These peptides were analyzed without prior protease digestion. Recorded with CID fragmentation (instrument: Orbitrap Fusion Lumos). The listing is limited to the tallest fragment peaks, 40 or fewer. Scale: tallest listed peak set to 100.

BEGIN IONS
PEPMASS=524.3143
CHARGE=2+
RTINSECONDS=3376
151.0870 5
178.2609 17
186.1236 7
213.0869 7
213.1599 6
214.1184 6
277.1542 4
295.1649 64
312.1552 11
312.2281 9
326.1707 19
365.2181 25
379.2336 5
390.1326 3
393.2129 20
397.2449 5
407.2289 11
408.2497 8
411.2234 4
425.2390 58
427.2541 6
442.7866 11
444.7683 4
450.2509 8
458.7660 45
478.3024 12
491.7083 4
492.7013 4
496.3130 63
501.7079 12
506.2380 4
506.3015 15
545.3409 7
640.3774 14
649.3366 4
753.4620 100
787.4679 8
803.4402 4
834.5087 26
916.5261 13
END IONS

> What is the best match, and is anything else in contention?
NVNKALIYL, 0.98

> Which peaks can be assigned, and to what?
295.1649 y2
408.2497 y3
834.5087 y7
214.1184 b2
640.3774 b6
753.4620 b7
916.5261 b8
458.7660 b8²⁺
277.1542 y2-H2O
450.2509 b8-NH3²⁺
186.1236 a2